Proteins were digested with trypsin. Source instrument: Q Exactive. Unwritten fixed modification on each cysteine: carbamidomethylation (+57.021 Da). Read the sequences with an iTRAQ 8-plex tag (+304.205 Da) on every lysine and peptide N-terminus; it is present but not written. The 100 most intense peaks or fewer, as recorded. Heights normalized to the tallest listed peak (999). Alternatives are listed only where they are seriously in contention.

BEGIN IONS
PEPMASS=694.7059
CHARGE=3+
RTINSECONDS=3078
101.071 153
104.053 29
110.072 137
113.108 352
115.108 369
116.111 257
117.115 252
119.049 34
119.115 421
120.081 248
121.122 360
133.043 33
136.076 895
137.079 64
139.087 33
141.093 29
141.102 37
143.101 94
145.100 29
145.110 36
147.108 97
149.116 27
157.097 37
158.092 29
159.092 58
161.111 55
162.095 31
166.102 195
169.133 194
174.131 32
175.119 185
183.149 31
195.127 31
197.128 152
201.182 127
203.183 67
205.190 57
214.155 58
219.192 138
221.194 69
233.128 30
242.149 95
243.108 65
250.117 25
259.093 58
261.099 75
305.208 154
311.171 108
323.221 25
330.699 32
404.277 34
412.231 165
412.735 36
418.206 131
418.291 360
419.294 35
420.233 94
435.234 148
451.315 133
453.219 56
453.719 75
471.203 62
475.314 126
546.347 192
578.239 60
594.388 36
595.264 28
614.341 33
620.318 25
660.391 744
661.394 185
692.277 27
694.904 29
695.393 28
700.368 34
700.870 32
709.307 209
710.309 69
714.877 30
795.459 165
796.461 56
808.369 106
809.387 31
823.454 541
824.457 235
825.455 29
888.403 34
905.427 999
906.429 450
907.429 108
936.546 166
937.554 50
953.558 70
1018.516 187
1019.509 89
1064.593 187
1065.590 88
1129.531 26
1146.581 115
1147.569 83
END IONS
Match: LGANYLQLPVNCPYR
P(correct): 99%
Next best: none found
Modifications: only the fixed ones; Formula: C87[13C]7H148N25[15N]O25S; Precursor error: -3.7 ppm; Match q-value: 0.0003; From protein: Catalase (cat, B9VJF7); Observed mass: 2081.096 Da; Stretches of unproven order: P13-Y14
What each peak is:
101.071 imm Q
113.108 reporter ion
115.108 reporter ion
116.111 reporter ion
117.115 reporter ion
119.115 reporter ion
121.122 reporter ion
133.043 imm C(cam)
136.076 imm Y
137.079 imm Y+i
158.092 y1-17
169.133 int. PV-28
175.119 y1
197.128 int. PV
214.155 int. LQ-28
242.149 int. LQ
243.108 int. GAN
311.171 int. PVN
418.206 y3-17
418.291 b1
419.294 b1+i
435.234 y3
453.219 y7(2+)
471.203 int. PVNC
475.314 b2
546.347 b3
578.239 y4-17
595.264 y4
660.391 b4
661.394 b4+i
692.277 y5-17
709.307 y5
710.309 y5+i
795.459 a5
796.461 a5+i
808.369 y6
823.454 b5
824.457 b5+i
825.455 b5+2i
888.403 y7-17
905.427 y7
906.429 y7+i
907.429 y7+2i
936.546 b6
937.554 b6+i
1018.516 y8
1064.593 b7
1065.590 b7+i
1129.531 y9-17
1146.581 y9